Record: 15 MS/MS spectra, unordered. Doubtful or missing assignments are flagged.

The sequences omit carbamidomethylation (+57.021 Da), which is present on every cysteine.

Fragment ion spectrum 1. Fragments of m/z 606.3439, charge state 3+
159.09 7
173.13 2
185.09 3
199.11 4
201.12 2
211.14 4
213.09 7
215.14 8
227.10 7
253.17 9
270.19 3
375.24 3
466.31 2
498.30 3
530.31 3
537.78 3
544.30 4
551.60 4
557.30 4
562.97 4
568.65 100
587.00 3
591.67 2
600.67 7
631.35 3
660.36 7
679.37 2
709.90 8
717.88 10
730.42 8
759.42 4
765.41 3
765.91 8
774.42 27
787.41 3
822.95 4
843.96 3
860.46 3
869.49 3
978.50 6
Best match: unidentified

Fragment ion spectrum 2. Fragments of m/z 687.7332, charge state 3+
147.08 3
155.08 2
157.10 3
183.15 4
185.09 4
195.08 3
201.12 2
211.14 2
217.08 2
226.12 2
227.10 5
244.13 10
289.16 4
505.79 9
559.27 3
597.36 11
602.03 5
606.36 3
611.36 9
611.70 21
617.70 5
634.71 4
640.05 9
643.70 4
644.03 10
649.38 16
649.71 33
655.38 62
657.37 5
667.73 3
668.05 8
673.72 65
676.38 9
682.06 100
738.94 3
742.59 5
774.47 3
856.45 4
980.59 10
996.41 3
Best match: unassigned

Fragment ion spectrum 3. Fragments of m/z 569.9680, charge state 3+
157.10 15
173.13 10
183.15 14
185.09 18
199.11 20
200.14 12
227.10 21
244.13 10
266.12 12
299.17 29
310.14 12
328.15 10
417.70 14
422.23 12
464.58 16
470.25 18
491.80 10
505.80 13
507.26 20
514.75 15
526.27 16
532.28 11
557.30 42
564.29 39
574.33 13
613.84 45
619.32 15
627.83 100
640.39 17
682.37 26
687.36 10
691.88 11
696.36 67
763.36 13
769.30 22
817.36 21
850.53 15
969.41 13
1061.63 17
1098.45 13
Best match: no peptide assigned

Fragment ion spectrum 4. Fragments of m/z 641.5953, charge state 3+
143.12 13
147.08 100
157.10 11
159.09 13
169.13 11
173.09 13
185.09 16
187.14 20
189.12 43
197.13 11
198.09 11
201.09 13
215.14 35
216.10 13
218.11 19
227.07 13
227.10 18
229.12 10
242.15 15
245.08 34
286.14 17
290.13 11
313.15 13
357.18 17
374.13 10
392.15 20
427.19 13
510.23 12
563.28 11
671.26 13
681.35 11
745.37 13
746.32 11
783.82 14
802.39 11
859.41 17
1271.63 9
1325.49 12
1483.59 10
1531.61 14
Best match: no confident match

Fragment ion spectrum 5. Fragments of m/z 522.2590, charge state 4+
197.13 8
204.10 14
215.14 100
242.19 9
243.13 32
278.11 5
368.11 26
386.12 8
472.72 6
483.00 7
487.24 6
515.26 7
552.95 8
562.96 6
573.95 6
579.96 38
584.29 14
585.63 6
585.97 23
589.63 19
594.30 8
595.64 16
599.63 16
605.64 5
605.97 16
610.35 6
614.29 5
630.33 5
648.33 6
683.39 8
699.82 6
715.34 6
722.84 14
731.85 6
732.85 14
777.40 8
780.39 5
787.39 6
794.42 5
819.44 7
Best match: no reliable match

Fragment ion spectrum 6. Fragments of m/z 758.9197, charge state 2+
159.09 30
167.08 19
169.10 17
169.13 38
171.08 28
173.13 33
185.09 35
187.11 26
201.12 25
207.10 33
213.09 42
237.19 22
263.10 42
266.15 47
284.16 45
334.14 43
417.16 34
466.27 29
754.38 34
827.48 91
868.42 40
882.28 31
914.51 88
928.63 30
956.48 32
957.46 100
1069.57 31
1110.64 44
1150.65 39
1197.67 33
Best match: no peptide assigned

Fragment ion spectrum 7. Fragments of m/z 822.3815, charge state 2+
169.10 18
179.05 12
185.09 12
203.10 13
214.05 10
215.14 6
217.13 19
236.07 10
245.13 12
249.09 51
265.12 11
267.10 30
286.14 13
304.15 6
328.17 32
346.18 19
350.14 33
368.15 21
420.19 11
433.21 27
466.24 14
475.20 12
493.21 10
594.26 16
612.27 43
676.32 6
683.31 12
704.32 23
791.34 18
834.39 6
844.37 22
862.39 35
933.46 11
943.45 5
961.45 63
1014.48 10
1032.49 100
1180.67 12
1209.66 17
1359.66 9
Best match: no reliable match

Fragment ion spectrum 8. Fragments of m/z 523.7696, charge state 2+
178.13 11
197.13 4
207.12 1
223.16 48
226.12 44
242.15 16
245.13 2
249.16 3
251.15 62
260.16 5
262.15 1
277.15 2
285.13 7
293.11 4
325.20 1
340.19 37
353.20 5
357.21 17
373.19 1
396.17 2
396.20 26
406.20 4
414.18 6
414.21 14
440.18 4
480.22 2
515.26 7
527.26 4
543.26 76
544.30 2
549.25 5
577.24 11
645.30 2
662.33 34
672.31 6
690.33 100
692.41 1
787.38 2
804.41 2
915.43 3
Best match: no peptide assigned

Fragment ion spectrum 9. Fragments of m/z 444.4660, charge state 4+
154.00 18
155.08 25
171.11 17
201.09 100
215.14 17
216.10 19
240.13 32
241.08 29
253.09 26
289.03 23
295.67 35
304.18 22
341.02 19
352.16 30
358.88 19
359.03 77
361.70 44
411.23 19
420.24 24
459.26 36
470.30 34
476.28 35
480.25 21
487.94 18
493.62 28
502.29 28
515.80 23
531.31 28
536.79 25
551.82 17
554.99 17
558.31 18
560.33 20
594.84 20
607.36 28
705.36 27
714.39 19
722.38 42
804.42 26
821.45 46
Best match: none found

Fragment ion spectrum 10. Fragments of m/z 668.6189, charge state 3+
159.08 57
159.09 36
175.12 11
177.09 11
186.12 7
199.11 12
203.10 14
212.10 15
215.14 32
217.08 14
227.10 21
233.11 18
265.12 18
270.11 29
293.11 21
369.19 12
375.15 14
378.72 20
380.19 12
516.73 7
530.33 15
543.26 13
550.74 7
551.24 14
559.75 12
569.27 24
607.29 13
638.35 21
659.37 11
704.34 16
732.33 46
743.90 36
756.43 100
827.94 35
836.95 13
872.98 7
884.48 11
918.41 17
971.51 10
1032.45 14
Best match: no reliable match

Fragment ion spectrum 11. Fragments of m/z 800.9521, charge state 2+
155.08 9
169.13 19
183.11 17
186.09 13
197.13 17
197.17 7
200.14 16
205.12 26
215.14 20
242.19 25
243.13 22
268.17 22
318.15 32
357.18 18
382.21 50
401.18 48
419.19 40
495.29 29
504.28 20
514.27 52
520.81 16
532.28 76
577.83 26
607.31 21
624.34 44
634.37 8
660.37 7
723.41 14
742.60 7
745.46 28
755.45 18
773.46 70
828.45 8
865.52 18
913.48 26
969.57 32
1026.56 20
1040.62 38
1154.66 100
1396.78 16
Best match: not identified

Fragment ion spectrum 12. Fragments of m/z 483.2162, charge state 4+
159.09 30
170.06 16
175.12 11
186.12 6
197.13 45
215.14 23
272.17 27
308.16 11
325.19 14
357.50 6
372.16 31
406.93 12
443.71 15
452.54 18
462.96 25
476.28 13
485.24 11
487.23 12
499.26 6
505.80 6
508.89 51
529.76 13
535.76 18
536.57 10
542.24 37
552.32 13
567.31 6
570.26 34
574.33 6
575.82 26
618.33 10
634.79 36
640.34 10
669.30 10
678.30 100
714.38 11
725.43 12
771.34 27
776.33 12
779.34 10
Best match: no reliable match

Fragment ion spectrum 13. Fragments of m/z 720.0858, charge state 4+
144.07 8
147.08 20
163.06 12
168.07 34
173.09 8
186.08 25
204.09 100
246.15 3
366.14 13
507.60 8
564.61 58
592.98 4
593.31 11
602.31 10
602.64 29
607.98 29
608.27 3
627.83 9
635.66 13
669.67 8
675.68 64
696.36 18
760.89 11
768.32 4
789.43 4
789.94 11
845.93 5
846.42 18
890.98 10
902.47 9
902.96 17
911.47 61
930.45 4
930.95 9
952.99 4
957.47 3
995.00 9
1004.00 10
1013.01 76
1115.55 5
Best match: unassigned

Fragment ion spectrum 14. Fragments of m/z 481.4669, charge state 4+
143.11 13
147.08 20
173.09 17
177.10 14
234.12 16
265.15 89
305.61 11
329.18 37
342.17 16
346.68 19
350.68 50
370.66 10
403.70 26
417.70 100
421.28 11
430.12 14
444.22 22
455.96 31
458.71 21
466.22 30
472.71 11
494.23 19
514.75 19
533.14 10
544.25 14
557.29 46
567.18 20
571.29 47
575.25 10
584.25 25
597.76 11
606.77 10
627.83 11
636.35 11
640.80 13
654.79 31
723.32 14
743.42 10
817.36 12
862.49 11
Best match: unidentified

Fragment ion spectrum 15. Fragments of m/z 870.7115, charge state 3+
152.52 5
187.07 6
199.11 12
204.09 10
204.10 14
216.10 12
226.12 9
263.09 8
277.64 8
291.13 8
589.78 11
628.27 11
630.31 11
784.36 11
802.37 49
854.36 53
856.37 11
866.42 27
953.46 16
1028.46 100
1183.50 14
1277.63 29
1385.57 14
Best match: none found

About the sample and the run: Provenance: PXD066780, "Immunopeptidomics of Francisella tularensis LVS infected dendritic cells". These are peptides measured without any protease digest. Data were collected on Q Exactive.